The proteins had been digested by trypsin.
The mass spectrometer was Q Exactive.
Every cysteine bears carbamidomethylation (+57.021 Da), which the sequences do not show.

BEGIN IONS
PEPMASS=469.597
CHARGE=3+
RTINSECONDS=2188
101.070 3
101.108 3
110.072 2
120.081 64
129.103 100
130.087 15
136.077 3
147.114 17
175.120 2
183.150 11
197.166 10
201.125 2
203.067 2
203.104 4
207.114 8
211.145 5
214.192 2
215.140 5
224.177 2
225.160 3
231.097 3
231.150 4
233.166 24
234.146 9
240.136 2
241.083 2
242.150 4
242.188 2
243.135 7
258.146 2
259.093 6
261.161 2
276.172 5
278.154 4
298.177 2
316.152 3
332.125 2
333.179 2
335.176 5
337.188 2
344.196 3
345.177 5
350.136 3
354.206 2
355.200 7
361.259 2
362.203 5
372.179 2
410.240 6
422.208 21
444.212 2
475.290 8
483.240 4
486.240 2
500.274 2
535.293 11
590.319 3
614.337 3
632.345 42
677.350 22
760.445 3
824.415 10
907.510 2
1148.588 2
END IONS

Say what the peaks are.
* 129.10 = y1-18
* 120.08 = immonium F
* 632.35 = y6
* 422.21 = y4
* 147.11 = y1
* 130.09 = y1-17
* 535.29 = y5
* 355.20 = PLSG internal
* 335.18 = y3
* 278.15 = y2
* 101.11 = a1
* 614.34 = y6-18
* 760.45 = y7
* 225.16 = b2-17
* 372.18 = IEE internal
* 242.19 = b2
* 354.21 = b3-17
* 240.14 = LSG-18 internal
* 298.18 = PLS internal
* 224.18 = b2-18
* 500.27 = b4
* 907.51 = y8
* 258.15 = LSG internal
* 214.19 = a2
* 486.24 = PLSGM internal

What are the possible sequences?
KIEEFKPLSGMK, firm
Probably mixed in: LFSDLQSK/2 at m/z 469.25, with y2 234.15, b2 261.16, y3 362.20, y4 475.29, y5 590.32, y6 677.35, y7 824.42